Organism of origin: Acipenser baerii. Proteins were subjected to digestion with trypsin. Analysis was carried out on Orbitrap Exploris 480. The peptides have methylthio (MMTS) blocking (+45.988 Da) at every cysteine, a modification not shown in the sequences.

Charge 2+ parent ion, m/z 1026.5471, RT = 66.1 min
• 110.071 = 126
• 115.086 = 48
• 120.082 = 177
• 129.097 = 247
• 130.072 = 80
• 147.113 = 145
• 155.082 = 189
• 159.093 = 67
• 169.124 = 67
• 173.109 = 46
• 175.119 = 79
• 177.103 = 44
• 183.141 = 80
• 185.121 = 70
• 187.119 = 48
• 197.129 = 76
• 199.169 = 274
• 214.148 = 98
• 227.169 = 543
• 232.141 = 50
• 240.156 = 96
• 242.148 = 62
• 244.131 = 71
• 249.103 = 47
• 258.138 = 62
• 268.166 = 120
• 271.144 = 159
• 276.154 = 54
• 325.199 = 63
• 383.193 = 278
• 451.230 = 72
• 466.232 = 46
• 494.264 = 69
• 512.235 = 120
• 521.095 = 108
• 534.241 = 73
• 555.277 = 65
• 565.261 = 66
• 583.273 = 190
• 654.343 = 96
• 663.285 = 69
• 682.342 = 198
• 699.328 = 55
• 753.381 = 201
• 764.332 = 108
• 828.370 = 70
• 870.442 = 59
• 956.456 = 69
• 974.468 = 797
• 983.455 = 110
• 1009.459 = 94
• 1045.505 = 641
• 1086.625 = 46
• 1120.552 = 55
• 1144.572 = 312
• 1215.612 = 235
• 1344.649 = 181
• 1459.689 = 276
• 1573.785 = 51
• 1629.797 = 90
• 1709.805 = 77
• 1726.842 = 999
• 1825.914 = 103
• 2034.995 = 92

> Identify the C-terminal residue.
The residue is lysine (K).

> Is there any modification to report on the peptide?
Yes, it bears deamidation on N7.

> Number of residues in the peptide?
Its length is 19 residues.

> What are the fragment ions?
147.113 y1 +K | 276.154 y2 +E | 534.241 y4 +EE | 663.285 y5 +E | 764.332 y6 +T | 974.468 y8 +PL | 1045.505 y9 +A | 1144.572 y10 +V | 1215.612 y11 +A | 1344.649 y12 +E | 1459.689 y13 +N[Deamidated] | 1629.797 y15 +GI | 1726.842 y16 +P | 1825.914 y17 +V | 956.456 y8-H2O | 1709.805 y16-NH3 | 155.082 int. PG | 197.129 int. VP | 242.148 int. AVA | 268.166 int. PGI | 383.193 int. PGIN[Deamidated] | 512.235 int. PGIN[Deamidated]E | 583.273 int. PGIN[Deamidated]EA

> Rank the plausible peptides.
ILVPGIN[Deamidated]EAVAPLTEEEEK [near certain]

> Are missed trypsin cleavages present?
No.

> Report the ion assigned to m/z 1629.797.
m/z: 1629.797 | Ion: y15 | Description: the last 15 residues (GINEAVAPLTEEEEK), charge 1+